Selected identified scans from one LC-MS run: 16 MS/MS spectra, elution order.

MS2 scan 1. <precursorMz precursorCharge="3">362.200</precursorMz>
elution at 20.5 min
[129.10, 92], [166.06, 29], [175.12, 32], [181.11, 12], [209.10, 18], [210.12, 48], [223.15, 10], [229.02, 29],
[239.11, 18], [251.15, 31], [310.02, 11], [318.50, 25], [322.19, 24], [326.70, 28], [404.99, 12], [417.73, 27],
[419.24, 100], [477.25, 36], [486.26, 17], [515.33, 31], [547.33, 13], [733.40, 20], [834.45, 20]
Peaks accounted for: 175.12: y1; 210.12: y3²⁺; 223.15: a2; 239.11: int(HT); 251.15: b2; 322.19: y2; 417.73: y7²⁺; 419.24: y3; 477.25: y8-H2O²⁺; 486.26: y8²⁺; 547.33: y4; 733.40: y6; 834.45: y7
Shortlist:
#1 IHTGEKPFR | 95%
Molecular formula: C49H77N15O13 | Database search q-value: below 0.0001 | Neutral mass: 1083.578 Da | Residues whose order the peaks leave open: G4-E5

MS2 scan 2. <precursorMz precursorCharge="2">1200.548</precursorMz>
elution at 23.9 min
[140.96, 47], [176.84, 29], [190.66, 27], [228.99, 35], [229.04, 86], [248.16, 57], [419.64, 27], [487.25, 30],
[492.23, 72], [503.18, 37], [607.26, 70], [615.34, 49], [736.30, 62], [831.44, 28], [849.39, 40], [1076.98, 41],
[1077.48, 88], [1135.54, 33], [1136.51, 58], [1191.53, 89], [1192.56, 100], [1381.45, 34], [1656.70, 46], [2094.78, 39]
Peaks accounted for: 248.16: y2; 487.25: b5; 492.23: y4; 607.26: y5; 615.34: b6; 736.30: y6; 849.39: y7; 1076.98: b20²⁺; 1077.48: b20²⁺ isotope; 1136.51: y21²⁺; 1191.53: parent-H2O²⁺; 1656.70: y15
Shortlist:
#1 KSDGVKESSESTNTTIEDEDTK | 90%
Molecular formula: C95H158N26O46 | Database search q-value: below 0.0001 | Protein's organism: Homo sapiens | Neutral mass: 2399.081 Da | Residues whose order the peaks leave open: S2-V5, S8-T15, E19-D20, T21-K22

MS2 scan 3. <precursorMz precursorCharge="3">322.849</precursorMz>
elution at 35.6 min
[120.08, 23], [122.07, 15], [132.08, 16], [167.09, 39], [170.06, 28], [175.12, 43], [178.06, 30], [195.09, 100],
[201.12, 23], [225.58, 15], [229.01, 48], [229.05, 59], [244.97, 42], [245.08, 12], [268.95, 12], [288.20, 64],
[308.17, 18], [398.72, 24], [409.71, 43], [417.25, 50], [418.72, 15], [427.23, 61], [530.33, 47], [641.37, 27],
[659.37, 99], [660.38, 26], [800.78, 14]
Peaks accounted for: 167.09: int(GH-CO); 175.12: y1; 195.09: int(GH); 288.20: y2; 308.17: b3; 398.72: y6²⁺; 417.25: y3; 418.72: y7-NH3²⁺; 427.23: y7²⁺; 530.33: y4; 641.37: y5-H2O; 659.37: y5
Shortlist:
#1 LGHELELR | 99%
Molecular formula: C42H71N13O13 | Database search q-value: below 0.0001 | Protein's organism: Homo sapiens | Neutral mass: 965.525 Da | Residues whose order the peaks leave open: none

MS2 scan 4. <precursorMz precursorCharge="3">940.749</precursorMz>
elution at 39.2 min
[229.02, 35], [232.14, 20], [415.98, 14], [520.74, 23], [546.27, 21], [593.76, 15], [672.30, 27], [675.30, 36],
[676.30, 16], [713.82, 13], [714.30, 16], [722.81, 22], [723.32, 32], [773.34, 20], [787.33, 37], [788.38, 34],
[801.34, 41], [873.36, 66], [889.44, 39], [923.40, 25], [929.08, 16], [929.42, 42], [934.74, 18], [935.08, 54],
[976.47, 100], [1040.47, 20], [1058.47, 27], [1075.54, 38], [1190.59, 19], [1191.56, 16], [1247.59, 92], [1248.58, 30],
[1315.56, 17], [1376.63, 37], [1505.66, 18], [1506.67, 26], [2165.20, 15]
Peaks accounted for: 232.14: y2; 520.74: b9-H2O²⁺; 546.27: y5; 593.76: b10²⁺; 672.30: b6; 675.30: y6; 713.82: b12-H2O²⁺; 714.30: b12-NH3²⁺; 722.81: b12²⁺; 723.32: b12²⁺ isotope; 787.33: b13²⁺; 788.38: y7; 801.34: b7; 873.36: b15²⁺; 889.44: y8; 929.42: b8; 934.74: parent-H2O³⁺; 935.08: parent-NH3³⁺; 976.47: y9; 1040.47: b9-H2O; 1058.47: b9; 1075.54: y10; 1190.59: y11; 1247.59: y12; 1315.56: b11; 1376.63: y13; 1505.66: y14; 1506.67: y14 isotope
Shortlist:
#1 AGREEEEKEQEEEGDVSTLEQGEGR | 99%
Molecular formula: C111H178N34O52 | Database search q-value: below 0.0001 | Protein's organism: Homo sapiens | Neutral mass: 2819.225 Da | Residues whose order the peaks leave open: A1-E6, Q21-E23, G24-R25

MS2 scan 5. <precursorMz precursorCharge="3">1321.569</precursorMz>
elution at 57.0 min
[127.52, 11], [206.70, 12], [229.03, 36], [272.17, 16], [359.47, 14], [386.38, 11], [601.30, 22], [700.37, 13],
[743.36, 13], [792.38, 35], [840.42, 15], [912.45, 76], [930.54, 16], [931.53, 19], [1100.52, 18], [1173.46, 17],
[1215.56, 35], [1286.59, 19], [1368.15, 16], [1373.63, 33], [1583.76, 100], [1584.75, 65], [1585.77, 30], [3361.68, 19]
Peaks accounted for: 272.17: y2; 601.30: y5; 700.37: y6; 792.38: y15²⁺; 912.45: y8; 1100.52: y10; 1173.46: b11; 1215.56: y11; 1286.59: y12; 1373.63: y13; 1583.76: y15
Shortlist:
#1 EGTHATC[Carbamidomethyl]ASEEGGTESSESGSSLQPLSADSTPDVNQSPR | 90%
Molecular formula: C156H248N48O71S | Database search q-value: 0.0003 | Protein's organism: Homo sapiens | Neutral mass: 3961.685 Da | Residues whose order the peaks leave open: E1-E11, G12-Q24, P25-L26, S30-T31, P32-D33, N35-S37, P38-R39

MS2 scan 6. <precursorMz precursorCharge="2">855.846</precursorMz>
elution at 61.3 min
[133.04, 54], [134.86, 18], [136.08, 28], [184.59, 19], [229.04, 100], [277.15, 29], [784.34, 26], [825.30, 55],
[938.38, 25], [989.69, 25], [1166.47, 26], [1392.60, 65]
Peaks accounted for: 133.04: imm C(cam); 825.30: y7; 938.38: y8; 1166.47: y10; 1392.60: y12
Shortlist:
#1 TGC[Carbamidomethyl]PEDLISC[Carbamidomethyl]ADC[Carbamidomethyl]GR | 90%
Molecular formula: C65H107N21O27S3 | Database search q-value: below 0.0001 | Protein's organism: Homo sapiens | Neutral mass: 1709.677 Da | Residues whose order the peaks leave open: T1-C3, P4-E5, D6-L7, S9-R15

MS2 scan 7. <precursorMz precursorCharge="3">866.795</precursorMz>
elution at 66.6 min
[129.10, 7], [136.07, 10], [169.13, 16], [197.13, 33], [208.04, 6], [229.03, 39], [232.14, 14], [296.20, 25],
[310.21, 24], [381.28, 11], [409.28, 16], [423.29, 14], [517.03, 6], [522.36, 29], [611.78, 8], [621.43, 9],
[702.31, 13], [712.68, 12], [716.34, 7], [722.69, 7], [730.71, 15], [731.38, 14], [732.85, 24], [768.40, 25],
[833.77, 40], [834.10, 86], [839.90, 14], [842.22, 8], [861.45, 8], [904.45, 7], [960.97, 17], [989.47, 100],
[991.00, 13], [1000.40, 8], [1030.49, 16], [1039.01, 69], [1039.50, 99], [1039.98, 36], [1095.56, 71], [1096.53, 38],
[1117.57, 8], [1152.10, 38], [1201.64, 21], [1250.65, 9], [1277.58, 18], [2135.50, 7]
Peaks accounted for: 169.13: a2; 197.13: b2; 232.14: y2; 296.20: b3; 310.21: int(PVI); 381.28: a4; 409.28: b4; 423.29: int(PVIL); 522.36: b5; 611.78: y11²⁺; 621.43: b6; 732.85: y13²⁺; 768.40: y21³⁺; 833.77: y23³⁺; 834.10: y23³⁺ isotope; 839.90: y15²⁺; 960.97: y17²⁺; 989.47: y18²⁺; 1030.49: y19-NH3²⁺; 1039.01: y19²⁺; 1095.56: y20²⁺; 1152.10: y21²⁺; 1201.64: y22²⁺
Shortlist:
#1 VPVILVGNKVDLESEREVSSSEGR | 90%
Molecular formula: C110H188N32O40 | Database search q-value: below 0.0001 | Protein's organism: Homo sapiens | Neutral mass: 2597.363 Da | Residues whose order the peaks leave open: N8-K9, V10-D11, L12-E13, S14-E22, G23-R24

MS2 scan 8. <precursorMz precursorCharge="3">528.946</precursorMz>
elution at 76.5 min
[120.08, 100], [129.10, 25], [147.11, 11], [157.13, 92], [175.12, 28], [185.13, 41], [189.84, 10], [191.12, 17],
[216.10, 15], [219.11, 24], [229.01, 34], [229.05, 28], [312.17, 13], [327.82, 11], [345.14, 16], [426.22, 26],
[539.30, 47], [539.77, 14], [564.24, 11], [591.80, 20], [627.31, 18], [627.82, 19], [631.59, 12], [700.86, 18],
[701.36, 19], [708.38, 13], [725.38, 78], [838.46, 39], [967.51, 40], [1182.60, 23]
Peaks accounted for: 120.08: imm F; 157.13: a2; 175.12: y1; 185.13: b2; 191.12: int(FA-CO); 216.10: int(SQ); 219.11: int(FA); 312.17: y2; 345.14: int(SQE); 426.22: y3; 539.30: y4; 539.77: y8-NH3²⁺; 591.80: y9²⁺; 700.86: y11²⁺; 701.36: y11²⁺ isotope; 725.38: y5; 838.46: y6; 967.51: y7; 1182.60: y9
Shortlist:
#1 ALFASQELWLNHR | 99%
Molecular formula: C73H109N21O19 | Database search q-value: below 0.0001 | Protein's organism: Homo sapiens | Neutral mass: 1583.816 Da | Residues whose order the peaks leave open: A1-L2, F3-A4, S5-Q6

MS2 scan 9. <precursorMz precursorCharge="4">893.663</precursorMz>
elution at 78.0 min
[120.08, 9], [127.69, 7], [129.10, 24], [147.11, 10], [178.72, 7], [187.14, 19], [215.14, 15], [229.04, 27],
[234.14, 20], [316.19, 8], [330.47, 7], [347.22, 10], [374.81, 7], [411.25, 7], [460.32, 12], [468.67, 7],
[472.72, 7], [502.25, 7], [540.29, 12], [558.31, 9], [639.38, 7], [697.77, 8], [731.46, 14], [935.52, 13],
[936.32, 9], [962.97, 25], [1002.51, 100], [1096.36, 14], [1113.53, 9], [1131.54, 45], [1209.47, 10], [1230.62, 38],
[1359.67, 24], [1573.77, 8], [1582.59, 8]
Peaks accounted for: 120.08: imm F; 129.10: y1-H2O; 147.11: y1; 234.14: y2; 347.22: y3; 460.32: y4; 468.67: b7²⁺; 540.29: y11²⁺; 697.77: b11²⁺; 731.46: y7; 935.52: y9; 936.32: b7; 1096.36: b8
Shortlist:
#1 KEC[Carbamidomethyl]ENC[Carbamidomethyl]DC[Carbamidomethyl]LQGFQLTHSLGGGTGSGM[Oxidation]GTLLISK | 90%
Molecular formula: C146H239N43O53S4 | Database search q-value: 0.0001 | Protein's organism: Homo sapiens | Neutral mass: 3570.623 Da | Residues whose order the peaks leave open: K1-D7, L9-G11, F12-T22, G23-S24, G25-M26, G27-L29
Probable second peptide in the scan: TITLEVEPSDTIENVK (2+, m/z 894.46): 215.14: b2; 316.19: b3; 558.31: b5; 1002.51: y9; 1230.62: y11; 1359.67: y12

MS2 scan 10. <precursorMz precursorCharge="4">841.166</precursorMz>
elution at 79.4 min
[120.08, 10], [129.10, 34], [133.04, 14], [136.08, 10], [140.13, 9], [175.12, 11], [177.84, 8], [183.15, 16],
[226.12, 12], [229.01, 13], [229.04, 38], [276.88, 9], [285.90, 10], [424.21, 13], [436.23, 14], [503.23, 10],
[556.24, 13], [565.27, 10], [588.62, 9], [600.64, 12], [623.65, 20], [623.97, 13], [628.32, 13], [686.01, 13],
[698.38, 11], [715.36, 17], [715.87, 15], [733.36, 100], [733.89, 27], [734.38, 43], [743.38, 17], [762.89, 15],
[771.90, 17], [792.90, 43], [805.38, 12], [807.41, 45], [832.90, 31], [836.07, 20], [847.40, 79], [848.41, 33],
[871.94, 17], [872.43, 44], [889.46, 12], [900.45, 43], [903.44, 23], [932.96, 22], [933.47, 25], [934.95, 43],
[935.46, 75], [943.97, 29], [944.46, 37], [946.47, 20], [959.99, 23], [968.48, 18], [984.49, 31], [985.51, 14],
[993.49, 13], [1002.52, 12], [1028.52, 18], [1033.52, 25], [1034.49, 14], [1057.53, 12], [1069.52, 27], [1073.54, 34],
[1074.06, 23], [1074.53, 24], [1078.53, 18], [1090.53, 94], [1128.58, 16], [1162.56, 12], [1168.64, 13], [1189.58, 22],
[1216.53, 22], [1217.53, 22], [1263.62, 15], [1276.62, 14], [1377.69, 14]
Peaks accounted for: 120.08: b3-H2O²⁺; 129.10: y1-H2O; 133.04: imm C(cam); 743.38: b7; 832.90: y17²⁺; 872.43: b8; 889.46: y18²⁺; 932.96: y19²⁺; 968.48: y20²⁺; 985.51: y10-NH3; 1002.52: y10; 1073.54: y22²⁺; 1162.56: y11; 1216.53: b11; 1217.53: b11 isotope; 1263.62: y12
Shortlist:
#1 KGAVC[Carbamidomethyl]VQEPSC[Carbamidomethyl]PLASLGSSAVTC[Carbamidomethyl]HSAGSVGFLK | 90%
Molecular formula: C142H233N41O47S3 | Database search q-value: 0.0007 | Protein's organism: Homo sapiens | Neutral mass: 3360.635 Da | Residues whose order the peaks leave open: K1-Q7, P9-C11, P12-L13, G17-V21, H24-K33

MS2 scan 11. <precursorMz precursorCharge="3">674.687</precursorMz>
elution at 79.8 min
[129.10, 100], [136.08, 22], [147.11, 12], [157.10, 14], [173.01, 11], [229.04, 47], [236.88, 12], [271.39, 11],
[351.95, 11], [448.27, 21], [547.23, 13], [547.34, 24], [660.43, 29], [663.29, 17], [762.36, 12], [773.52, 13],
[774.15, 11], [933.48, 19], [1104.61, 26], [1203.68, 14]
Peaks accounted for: 129.10: a2; 136.08: imm Y; 147.11: y1; 157.10: b2; 448.27: y4; 547.34: y5; 660.43: y6; 773.52: y7; 933.48: y17²⁺; 1104.61: y10; 1203.68: y11
Shortlist:
#1 GVGYSAHFVGNC[Carbamidomethyl]LIVTSLK | 90%
Molecular formula: C91H144N24O26S | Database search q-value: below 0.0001 | Protein's organism: Homo sapiens | Neutral mass: 2021.039 Da | Residues whose order the peaks leave open: G1-V2, G3-F8, G10-C12, T16-L18

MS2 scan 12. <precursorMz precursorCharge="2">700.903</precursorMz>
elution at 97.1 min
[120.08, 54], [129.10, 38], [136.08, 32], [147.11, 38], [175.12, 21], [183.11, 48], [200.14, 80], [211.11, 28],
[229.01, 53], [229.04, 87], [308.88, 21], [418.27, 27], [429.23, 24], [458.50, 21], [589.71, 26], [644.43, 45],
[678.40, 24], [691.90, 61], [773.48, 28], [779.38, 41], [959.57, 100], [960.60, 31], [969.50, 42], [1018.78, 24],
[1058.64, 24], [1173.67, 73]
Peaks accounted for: 129.10: y1-H2O; 147.11: y1; 200.14: a2; 211.11: b2-NH3; 418.27: y4; 644.43: y6; 691.90: parent-H2O²⁺; 773.48: y7; 959.57: y9; 1058.64: y10; 1173.67: y11
Shortlist:
#1 QVDVSVELLASLK | 99%
Molecular formula: C62H109N15O21 | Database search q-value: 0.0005 | Protein's organism: Homo sapiens | Neutral mass: 1399.791 Da | Residues whose order the peaks leave open: Q1-V2, S5-V6, A10-L12

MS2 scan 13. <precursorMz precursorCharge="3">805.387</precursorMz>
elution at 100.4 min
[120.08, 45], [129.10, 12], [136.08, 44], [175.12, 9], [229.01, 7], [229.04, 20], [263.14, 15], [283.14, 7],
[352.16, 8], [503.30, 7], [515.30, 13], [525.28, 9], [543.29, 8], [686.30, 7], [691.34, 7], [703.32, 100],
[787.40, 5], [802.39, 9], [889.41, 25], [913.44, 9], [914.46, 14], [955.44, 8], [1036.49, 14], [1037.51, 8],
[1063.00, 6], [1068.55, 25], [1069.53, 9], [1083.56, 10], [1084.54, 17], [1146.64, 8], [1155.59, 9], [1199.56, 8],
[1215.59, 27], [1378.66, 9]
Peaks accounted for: 120.08: imm F; 136.08: imm Y; 175.12: y1; 263.14: int(VY); 352.16: y6²⁺; 686.30: y6-NH3; 703.32: y6; 802.39: y7; 889.41: y8; 955.44: b8; 1036.49: y9; 1068.55: b9; 1199.56: y10; 1215.59: b10; 1378.66: b11
Shortlist:
#1 TLHPVYDELFYFSVPAEAC[Carbamidomethyl]R | 90%
Molecular formula: C112H160N26O32S | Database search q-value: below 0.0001 | Protein's organism: Homo sapiens | Neutral mass: 2413.139 Da | Residues whose order the peaks leave open: T1-E8, P15-C19

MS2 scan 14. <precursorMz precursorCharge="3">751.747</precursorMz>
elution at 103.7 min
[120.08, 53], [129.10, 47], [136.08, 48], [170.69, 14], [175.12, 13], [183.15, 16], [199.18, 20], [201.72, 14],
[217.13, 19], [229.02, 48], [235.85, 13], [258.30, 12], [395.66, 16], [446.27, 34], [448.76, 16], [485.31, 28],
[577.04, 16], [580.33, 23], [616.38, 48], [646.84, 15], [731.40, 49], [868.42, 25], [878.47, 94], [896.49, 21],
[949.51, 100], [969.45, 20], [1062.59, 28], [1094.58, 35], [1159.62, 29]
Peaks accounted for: 120.08: imm F; 175.12: y1; 199.18: a2; 446.27: y4; 580.33: y11²⁺; 616.38: y6; 731.40: y7; 878.47: y8; 949.51: y9; 1062.59: y10; 1094.58: b10
Shortlist:
#1 LLKGPPPFEDPLAFDGLSLAR | 90%
Molecular formula: C106H165N25O29 | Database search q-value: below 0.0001 | Protein's organism: Homo sapiens | Neutral mass: 2252.219 Da | Residues whose order the peaks leave open: L1-D10, G16-L17, S18-A20

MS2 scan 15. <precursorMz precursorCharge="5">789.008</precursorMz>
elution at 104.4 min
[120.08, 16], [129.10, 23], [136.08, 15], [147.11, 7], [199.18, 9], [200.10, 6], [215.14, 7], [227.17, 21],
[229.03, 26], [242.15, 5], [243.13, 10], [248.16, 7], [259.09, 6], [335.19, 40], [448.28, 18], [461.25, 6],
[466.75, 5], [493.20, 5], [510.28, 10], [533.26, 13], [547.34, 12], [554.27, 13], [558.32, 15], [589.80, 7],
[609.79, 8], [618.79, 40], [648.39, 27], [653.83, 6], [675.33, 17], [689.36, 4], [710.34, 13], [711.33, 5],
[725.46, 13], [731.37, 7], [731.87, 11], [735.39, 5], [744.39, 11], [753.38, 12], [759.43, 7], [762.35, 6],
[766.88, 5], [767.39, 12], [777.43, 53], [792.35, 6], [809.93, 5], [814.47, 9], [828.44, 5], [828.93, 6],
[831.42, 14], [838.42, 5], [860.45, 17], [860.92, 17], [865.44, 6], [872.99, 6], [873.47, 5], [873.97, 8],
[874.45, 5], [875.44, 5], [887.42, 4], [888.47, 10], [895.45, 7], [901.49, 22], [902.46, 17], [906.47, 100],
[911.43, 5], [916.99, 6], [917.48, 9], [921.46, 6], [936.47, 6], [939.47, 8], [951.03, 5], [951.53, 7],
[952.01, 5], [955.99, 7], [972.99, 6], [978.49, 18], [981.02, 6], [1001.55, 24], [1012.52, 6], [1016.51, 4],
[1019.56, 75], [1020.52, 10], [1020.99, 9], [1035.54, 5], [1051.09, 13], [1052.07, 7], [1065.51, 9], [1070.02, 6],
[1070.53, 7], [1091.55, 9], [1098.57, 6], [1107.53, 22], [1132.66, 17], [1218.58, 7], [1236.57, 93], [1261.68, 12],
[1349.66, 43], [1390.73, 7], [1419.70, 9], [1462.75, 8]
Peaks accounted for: 129.10: y1-H2O; 136.08: imm Y; 147.11: y1; 533.26: b9²⁺; 589.80: b10²⁺; 653.83: b11²⁺; 689.36: b12²⁺; 744.39: b13-H2O²⁺; 753.38: b13²⁺; 767.39: y14²⁺; 809.93: b14²⁺; 814.47: y8; 828.44: y16-CH4SO²⁺; 828.93: y16-CH4SO²⁺ isotope; 860.45: y16²⁺; 865.44: b7; 873.97: b15²⁺; 895.45: b23³⁺; 916.99: y17²⁺; 917.48: y17²⁺ isotope; 936.47: b8; 981.02: y18²⁺; 1065.51: b9
Shortlist:
#1 KVHEEEIAELQAQIQYAQISVEM[Oxidation]DVTKPDLSAALK | 90%
Molecular formula: C172H282N44O59S | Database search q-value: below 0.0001 | Protein's organism: Homo sapiens | Neutral mass: 3940.004 Da | Residues whose order the peaks leave open: K1-I7, Y16-A17, S20-V21, E22-M23, D24-K27, P28-L34

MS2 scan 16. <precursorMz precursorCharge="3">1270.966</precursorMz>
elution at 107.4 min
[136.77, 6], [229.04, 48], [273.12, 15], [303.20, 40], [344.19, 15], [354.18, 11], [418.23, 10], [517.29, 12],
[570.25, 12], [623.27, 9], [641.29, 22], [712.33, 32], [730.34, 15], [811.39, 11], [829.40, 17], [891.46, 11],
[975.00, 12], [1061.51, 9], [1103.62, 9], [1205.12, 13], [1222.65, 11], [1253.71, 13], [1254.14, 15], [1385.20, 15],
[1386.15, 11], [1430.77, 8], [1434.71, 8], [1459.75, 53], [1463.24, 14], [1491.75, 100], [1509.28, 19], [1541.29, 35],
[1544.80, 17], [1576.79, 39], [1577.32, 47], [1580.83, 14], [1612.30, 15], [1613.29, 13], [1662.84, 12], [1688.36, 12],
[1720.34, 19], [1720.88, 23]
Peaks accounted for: 273.12: b4; 303.20: y3; 354.18: b5-H2O; 418.23: y4; 517.29: y5; 570.25: b7-H2O; 641.29: b8-H2O; 712.33: b9-H2O; 730.34: b9; 811.39: b10-H2O; 829.40: b10; 891.46: y8; 1103.62: y10; 1254.14: y23²⁺; 1385.20: y25²⁺; 1434.71: y26²⁺; 1459.75: y28-CH4SO²⁺; 1463.24: y27²⁺; 1491.75: y28²⁺; 1509.28: y29-CH4SO²⁺; 1541.29: y29²⁺; 1544.80: y30-CH4SO²⁺; 1576.79: y30²⁺; 1612.30: y31²⁺; 1662.84: y32²⁺; 1688.36: b34-H2O²⁺; 1720.34: y33²⁺
Shortlist:
#1 GTGGVDTAAVGGVFDVSNADRLGFSEVELVQM[Oxidation]VVDGVK | 90%
Molecular formula: C164H264N44O58S | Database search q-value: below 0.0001 | Protein's organism: Homo sapiens | Neutral mass: 3809.876 Da | Residues whose order the peaks leave open: G1-G4, F14-D15, V16-E28, L29-V30, Q31-V33, G36-K38

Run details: The sample under study is from Homo sapiens. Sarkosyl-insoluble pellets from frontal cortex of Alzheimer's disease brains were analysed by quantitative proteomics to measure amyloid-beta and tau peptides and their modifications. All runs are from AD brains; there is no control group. Sample details: material: frontal cortex; clinical group: Alzheimer's disease. The peptides come from proteins digested with trypsin. Fragmentation by HCD; spectra measured on Orbitrap Eclipse.